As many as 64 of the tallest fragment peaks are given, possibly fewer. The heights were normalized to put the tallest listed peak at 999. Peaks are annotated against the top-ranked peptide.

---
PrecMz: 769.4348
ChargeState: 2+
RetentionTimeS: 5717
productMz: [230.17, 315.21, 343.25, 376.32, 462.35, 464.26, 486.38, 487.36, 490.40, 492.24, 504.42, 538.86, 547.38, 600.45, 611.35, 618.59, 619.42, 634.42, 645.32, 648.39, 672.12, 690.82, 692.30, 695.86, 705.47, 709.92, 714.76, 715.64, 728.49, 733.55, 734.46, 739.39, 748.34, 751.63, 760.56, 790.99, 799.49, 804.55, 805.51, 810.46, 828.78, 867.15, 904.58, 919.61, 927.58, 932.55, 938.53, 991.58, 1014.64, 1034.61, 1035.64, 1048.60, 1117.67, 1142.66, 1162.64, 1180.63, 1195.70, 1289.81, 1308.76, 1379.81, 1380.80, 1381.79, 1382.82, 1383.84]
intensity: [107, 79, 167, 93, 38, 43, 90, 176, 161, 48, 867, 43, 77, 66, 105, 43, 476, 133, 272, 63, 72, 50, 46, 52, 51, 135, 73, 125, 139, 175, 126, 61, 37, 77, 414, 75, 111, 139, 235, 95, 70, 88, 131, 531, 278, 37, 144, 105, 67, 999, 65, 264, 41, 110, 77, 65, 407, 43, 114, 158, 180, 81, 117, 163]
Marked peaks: 376.32 y1 +K(+229.16), 504.42 y2 +Q, 619.42 y3 +D, 734.46 y4 +D, 805.51 y5 +A, 904.58 y6 +V, 991.58 y7 +S, 1048.60 y8 +G, 1195.70 y9 +F, 343.25 b1 +(+229.16)-L, 490.40 b2 +F, 547.38 b3 +G, 634.42 b4 +S, 733.55 b5 +V, 804.55 b6 +A, 919.61 b7 +D, 1034.61 b8 +D, 1162.64 b9 +Q, 486.38 y2-H2O, 315.21 a1, 462.35 a2, 705.47 a5, 487.36 y2-NH3 or y7-H2O^2, 760.56 prec-H2O^2, 1035.64 b8 iso1
Peptide: (+229.16)-LFGSVADDQK(+229.16)
Assignment confidence: 0.99
Other contenders: -
Modified residues: a TMT 6/10/11-plex tag on the N-terminus and a TMT 6/10/11-plex tag on K10; Monoisotopic mass: 1536.8554 Da; Precursor error: -0.2 ppm; Matched intensity: 62%; Cleavages seen: 9 of 9; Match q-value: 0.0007; Measured neutral mass: 1536.855 Da

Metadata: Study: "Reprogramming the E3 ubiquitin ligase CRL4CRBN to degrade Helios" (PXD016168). Origin (species): Homo sapiens. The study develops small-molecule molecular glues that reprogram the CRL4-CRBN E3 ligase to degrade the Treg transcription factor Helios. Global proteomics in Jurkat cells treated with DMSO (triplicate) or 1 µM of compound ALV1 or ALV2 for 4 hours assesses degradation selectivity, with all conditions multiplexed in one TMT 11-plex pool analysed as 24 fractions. Experimental condition: run type: fraction series; strain: Jurkat; material: cells; health: T-cell acute lymphoblastic leukemia cell line; time: 4 hours; tmt channels: vehicle (DMSO) x3, ALV1 1 µM, ALV2 1 µM; fraction: 15. Digestion protease: trypsin. Instrument: Orbitrap Fusion Lumos (fragmentation by CID). MS2 resolution: low (0.5 m/z tolerance).